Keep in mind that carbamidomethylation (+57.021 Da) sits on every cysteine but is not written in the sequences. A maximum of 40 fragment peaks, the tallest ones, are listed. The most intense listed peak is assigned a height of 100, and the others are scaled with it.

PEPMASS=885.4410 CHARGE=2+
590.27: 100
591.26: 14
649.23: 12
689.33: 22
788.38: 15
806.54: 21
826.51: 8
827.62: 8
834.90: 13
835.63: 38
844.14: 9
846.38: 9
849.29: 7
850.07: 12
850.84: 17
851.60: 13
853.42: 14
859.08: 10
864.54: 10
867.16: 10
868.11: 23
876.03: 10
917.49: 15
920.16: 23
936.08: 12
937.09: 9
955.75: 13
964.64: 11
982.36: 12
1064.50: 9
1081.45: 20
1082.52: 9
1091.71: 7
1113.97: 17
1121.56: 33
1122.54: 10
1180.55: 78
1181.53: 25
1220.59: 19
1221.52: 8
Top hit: SGYEIVGFEVVPCSVK, 0.90
Modified residues: only the fixed ones
Chemical formula: C80H124N18O25S
Theoretical neutral mass: 1768.8706 Da
Bond coverage: 7 of 15
Annotated peaks: 590.27 y5; 591.26 y5+i; 649.23 b6; 689.33 y6; 788.38 y7; 853.42 b8; 917.49 y8; 982.36 b9; 1064.50 y9; 1081.45 b10; 1082.52 b10+i; 1121.56 y10; 1122.54 y10+i; 1180.55 b11; 1181.53 b11+i; 1220.59 y11; 1221.52 y11+i

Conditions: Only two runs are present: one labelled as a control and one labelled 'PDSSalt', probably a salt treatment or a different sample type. Proteins were digested with trypsin. The data were collected using CID fragmentation. Fragment tolerance: 0.5 m/z.